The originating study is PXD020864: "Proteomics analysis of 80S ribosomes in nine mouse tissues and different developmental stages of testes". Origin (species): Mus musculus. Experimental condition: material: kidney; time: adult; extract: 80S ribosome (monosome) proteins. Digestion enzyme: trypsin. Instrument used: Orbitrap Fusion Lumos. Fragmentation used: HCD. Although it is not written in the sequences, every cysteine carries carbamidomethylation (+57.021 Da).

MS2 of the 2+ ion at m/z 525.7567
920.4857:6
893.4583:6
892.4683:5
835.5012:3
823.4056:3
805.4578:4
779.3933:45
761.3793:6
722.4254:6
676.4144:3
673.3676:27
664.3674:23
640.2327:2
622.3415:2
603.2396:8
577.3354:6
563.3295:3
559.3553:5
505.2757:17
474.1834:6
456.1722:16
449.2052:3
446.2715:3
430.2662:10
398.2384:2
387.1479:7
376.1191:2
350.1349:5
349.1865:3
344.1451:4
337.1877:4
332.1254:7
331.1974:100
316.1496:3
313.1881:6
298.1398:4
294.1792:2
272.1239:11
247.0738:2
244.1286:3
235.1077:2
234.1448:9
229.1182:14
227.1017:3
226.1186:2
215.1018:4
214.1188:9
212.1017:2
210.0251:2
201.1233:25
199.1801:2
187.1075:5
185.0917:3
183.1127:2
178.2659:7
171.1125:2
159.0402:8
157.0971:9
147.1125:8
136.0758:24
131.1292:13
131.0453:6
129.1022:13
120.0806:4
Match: [+43.0058]-DIDSFVPSK
Match probability: 90%
Runners-up: none close
Mods: carbamylation on the N-terminus; Elemental formula: C46H71N11O17; Theoretical neutral mass: 1049.5029 Da; Mass error: -3.9 ppm; Protein match: Dihydrolipoyllysine-residue acetyltransferase component of pyruvate dehydrogenase complex, mitochondrial (Dlat, Q8BMF4); Protein positions: 383-391; Observed mass: 1049.499 Da
Peak labels:
120.0806,immonium F
129.1022,y1-H2O
131.0453,a1
147.1125,y1
157.0971,int. PS-CO
159.0402,b1
185.0917,int. PS
201.1233,int. ID-CO
229.1182,int. ID
234.1448,y2
235.1077,int. SF
244.1286,a2
272.1239,b2
298.1398,int. IDS-H2O
313.1881,y3-H2O
316.1496,int. IDS
331.1974,y3
332.1254,int. DSF-H2O
350.1349,int. DSF
387.1479,b3
430.2662,y4
449.2052,int. DSFV
456.1722,b4-H2O
474.1834,b4
577.3354,y5
603.2396,b5-H2O
664.3674,y6
761.3793,y7-H2O
779.3933,y7